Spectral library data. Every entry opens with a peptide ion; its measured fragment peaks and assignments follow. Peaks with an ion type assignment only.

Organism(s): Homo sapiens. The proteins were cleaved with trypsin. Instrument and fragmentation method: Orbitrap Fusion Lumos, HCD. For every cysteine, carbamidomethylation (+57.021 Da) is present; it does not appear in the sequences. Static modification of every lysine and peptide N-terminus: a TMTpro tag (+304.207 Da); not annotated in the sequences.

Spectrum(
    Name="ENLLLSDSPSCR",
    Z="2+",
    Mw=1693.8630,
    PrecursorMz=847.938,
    peaks=[(175.12,1379,"y1"),(305.21,453,"intact tag"),(318.12,508,"y2-NH3"),(335.15,353,"y2"),(434.26,1630,"b1"),(502.21,988,"y4-NH3"),(519.23,472,"y4"),(548.30,1494,"b2"),(588.25,468,"y5-H2O"),(589.24,412,"y5-NH3"),(606.27,10000,"y5"),(633.39,715,"a3"),(661.38,2119,"b3"),(721.29,576,"y6"),(746.48,287,"a4"),(774.47,2221,"b4"),(808.32,1359,"y7"),(838.93,1374,"prec-H2O++"),(839.42,1161,"prec-NH3++"),(887.55,1813,"b5"),(921.41,1220,"y8"),(956.58,309,"b6-H2O"),(1034.49,1507,"y9"),(1089.61,2998,"b7"),(1147.58,564,"y10"),(1176.64,892,"b8"),(1244.60,387,"y11-NH3"),(1261.62,1587,"y11")]
)
How sure: high

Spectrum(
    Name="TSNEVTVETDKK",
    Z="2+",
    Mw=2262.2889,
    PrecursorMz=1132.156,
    peaks=[(305.21,2640,"intact tag"),(406.26,3462,"b1"),(451.32,2661,"y1"),(493.29,1114,"b2"),(607.34,1156,"b3"),(708.38,1056,"a4"),(714.93,772,"y7++"),(736.38,5738,"b4"),(764.47,776,"y8++"),(807.45,883,"a5"),(835.45,6620,"b5"),(883.62,10000,"y2"),(906.99,837,"b11++"),(918.48,1065,"b6-H2O"),(936.50,3719,"b6"),(998.65,2180,"y3"),(1017.56,2395,"b7-H2O"),(1035.56,2990,"b7"),(1099.70,4745,"y4"),(1123.15,4090,"prec-H2O++"),(1123.64,6144,"prec-NH3++"),(1164.61,2988,"b8"),(1210.73,786,"y5-H2O"),(1228.74,5889,"y5"),(1247.65,746,"b9-H2O"),(1248.66,960,"b9-H2O isotope"),(1265.65,904,"b9"),(1327.81,2295,"y6"),(1380.68,5147,"b10"),(1428.86,6613,"y7"),(1527.92,2719,"y8"),(1656.97,993,"y9"),(1812.99,981,"b11"),(1858.04,1795,"y11")]
)
How sure: high

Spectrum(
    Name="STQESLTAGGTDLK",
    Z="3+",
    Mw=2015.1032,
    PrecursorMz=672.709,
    peaks=[(451.32,10000,"y1"),(493.29,1539,"b2"),(564.40,5631,"y2"),(621.35,3408,"b3"),(679.43,4380,"y3"),(750.40,6119,"b4"),(819.42,4362,"b5-H2O"),(837.43,7108,"b5"),(876.51,1626,"y6-H2O"),(894.52,5859,"y6"),(950.51,2474,"b6"),(965.56,1866,"y7")]
)
How sure: high